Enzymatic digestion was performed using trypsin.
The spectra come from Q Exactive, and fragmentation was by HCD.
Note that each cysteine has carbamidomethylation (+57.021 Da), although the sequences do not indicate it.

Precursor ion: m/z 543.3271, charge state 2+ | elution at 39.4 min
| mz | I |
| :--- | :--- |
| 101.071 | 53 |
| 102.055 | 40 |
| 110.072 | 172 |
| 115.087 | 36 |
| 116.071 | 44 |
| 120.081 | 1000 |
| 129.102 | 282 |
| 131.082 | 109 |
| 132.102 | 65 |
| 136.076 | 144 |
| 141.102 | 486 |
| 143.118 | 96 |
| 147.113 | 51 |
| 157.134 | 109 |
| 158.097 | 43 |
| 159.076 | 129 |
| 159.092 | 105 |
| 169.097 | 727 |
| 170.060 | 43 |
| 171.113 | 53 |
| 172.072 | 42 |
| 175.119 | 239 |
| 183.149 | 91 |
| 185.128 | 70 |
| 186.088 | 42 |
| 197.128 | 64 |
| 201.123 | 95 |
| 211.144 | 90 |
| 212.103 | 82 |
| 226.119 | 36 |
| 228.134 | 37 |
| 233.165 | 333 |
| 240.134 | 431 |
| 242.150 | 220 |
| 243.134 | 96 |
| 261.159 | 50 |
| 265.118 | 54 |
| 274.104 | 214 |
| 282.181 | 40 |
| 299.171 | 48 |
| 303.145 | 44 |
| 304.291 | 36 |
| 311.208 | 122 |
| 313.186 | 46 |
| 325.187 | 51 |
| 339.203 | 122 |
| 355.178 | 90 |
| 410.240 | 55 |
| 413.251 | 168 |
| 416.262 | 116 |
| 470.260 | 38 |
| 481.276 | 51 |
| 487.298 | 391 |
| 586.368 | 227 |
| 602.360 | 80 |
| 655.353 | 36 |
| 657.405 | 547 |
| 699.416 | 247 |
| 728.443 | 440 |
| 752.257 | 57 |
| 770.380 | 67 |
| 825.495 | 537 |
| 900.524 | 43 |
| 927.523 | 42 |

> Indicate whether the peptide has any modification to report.
No reportable modification.

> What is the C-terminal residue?
R, arginine.

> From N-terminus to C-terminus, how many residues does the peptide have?
A total of 11 residues.

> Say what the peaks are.
120.08 (Imm-F), 141.10 (int(PA-CO)), 143.12 (int(AV-CO)), 169.10 (int(PA)), 171.11 (int(AV)), 175.12 (y1), 233.17 (a2), 240.13 (int(PAA)), 242.15 (int(AAV)), 261.16 (b2), 313.19 (int(AAVA)), 339.20 (int(PAAV)), 410.24 (int(PAAVA)), 413.25 (y9 2+), 416.26 (y4), 481.28 (int(PAAVAA)), 487.30 (y5), 586.37 (y6), 657.41 (y7), 728.44 (y8), 825.50 (y9)

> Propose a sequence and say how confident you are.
{"LFPAAVAAVAR": "near certain"}

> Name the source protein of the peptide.
Trifunctional purine biosynthetic protein adenosine-3 (BOX15_Mlig017299g1, A0A267FYY8), residues 1051 to 1061 (shared; other genes: 6).

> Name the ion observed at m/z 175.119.
The peak at m/z 175.119 belongs to y1, i.e. the last residue (R), charge 1+.

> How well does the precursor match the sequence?
The calculated m/z is 543.3269, so the error is +0.3 ppm.

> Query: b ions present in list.
b2.